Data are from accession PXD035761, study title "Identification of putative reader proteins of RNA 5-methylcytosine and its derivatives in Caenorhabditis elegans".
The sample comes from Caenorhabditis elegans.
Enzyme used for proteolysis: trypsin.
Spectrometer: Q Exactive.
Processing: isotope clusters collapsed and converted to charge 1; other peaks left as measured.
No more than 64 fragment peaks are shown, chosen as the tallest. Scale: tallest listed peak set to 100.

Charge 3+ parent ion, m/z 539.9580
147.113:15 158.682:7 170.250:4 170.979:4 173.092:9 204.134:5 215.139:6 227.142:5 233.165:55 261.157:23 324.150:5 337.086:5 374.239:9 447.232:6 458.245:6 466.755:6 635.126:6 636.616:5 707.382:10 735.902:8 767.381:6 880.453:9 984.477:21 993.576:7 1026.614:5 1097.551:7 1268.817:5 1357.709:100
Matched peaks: 147.113 -> y(1) +K, 204.134 -> y(2) +G, 374.239 -> y(4) +IG, 735.902 -> y(14)^2, 261.157 -> b(2) +FL, 1357.709 -> b(12), 984.477 -> b(9)-H2O, 233.165 -> a(2)
Match: FLGEDRVNALEIGGK (confident, 99%)
Calculated mass: 1616.8522 Da; Precursor error: -0.0 ppm; Share of listed intensity explained: 66%; Protein: G patch domain-containing protein 1 homolog (gpch-1, Q21827); Position in protein: 354-368; Organism: Caenorhabditis elegans; Measured neutral mass: 1616.852 Da